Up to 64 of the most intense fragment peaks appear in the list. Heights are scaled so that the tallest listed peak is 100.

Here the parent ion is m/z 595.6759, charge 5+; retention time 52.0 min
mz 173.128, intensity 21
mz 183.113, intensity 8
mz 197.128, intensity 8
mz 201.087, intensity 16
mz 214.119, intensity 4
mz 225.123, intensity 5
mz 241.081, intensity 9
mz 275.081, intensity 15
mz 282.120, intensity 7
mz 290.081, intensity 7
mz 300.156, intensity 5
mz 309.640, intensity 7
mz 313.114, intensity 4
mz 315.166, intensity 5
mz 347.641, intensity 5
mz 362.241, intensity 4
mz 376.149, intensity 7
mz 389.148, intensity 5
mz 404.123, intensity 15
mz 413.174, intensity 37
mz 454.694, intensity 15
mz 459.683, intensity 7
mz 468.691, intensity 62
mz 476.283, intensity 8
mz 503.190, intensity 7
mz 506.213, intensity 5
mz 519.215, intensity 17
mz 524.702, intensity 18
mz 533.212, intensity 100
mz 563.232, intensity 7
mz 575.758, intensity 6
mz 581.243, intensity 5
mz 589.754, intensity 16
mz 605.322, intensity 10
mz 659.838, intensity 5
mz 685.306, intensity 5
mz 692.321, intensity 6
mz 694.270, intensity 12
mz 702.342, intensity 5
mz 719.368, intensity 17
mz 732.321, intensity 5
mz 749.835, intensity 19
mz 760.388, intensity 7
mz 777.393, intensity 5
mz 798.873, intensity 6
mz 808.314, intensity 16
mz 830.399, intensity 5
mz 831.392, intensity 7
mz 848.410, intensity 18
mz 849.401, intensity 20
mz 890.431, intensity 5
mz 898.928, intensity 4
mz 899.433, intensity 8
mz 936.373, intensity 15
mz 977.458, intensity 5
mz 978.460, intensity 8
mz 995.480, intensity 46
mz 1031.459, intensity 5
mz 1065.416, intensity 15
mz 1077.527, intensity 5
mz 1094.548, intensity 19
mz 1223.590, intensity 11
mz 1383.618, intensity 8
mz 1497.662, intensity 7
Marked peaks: y3 = 362.241 | y4 = 476.283 | y5 = 605.322 | y6 = 719.368 | y7 = 848.410 | y8 = 995.480 | y9 = 1094.548 | y10 = 1223.590 | y11 = 1383.618 | y11^2 = 692.321 | y12 = 1497.662 | y13^2 = 798.873 | y14^2 = 849.401 | y15^2 = 898.928 | b3 = 282.120 | b5 = 506.213 | b6 = 563.232 | b7 = 694.270 | b7^2 = 347.641 | b8^2 = 376.149 | b9 = 808.314 | b10 = 936.373 | b10^2 = 468.691 | b11 = 1065.416 | b11^2 = 533.212 | b12^2 = 589.754 | y6-NH3 = 702.342 | y7-H2O = 830.399 | y7-NH3 = 831.392 | y8-NH3 = 978.460 | y9-NH3 = 1077.527 | b10-H2O^2 = 459.683 | b11-NH3^2 = 524.702 | b12-NH3^2 = 581.243 | int VN = 214.119 | int NC[Carbamidomethyl] = 275.081 | int C[Carbamidomethyl]E = 290.081 | int TVN = 315.166 | int C[Carbamidomethyl]EV = 389.148 | int NC[Carbamidomethyl]E = 404.123 | int VNC[Carbamidomethyl]E = 503.190 | y15^2+i = 899.433
Leading candidate: GSHSHGMGGQEIVTVNC[Carbamidomethyl]EVFENENSKK 99%
Mods: carbamidomethylation on C17; Elemental formula: C122H192N38O45S2; Error: +2.9 ppm; Matched intensity: 73%; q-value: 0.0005; From protein: Fetuin B (fetub, A0A1S3KK24); Protein positions: 236-262; Organism: Salmo salar; Precursor neutral mass: 2973.343 Da

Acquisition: Organism of origin: Salmo salar. Conditions of this sample: material: blood plasma. The enzyme used for digestion was trypsin. The data come from Q Exactive.